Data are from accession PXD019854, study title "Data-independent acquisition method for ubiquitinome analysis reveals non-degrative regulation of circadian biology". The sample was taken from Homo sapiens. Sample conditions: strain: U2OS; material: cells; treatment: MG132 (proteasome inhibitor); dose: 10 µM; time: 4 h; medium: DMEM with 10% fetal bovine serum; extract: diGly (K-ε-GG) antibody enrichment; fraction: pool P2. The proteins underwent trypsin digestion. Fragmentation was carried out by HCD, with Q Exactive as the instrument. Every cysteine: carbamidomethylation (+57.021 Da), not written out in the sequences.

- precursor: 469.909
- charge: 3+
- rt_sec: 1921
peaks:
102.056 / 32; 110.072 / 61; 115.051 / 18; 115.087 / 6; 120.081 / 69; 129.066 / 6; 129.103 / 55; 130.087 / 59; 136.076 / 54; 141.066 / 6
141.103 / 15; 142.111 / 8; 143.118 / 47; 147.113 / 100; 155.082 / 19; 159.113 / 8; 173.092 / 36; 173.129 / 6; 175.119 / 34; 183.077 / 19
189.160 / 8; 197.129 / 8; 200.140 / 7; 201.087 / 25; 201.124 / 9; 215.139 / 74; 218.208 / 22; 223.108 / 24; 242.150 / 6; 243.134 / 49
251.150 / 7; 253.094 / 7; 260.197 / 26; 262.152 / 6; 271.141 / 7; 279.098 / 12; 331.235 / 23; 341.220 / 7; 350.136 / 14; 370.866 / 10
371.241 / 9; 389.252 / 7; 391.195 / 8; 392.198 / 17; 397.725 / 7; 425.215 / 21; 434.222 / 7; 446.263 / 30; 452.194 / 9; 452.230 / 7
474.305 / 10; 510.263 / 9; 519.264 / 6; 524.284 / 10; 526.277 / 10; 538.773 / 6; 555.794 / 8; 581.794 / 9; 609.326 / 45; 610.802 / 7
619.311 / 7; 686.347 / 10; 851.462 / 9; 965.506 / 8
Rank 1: IEAENK[GG]YDAIK
Estimated probability: 0.99
Molecular formula: C61H98N16O22
Theoretical neutral mass: 1406.7042 Da
Share of listed intensity explained: 46%
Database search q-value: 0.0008
From protein: Structural maintenance of chromosomes protein 6 (SMC6, Q96SB8)
Measured neutral mass: 1406.705 Da
Peak annotations: y1 147.113 | a2 215.139 | y1-NH3 130.087 | y1-H2O 129.103 | imm. Y 136.076 | b2 243.134 | y5 609.326 | imm. E 102.056 | y4 446.263 | y2 260.197 | y3 331.235 | internal YDA 350.136 | y6 851.462 | b6-H2O++ 391.195 | y7 965.506 | y8-H2O++ 538.773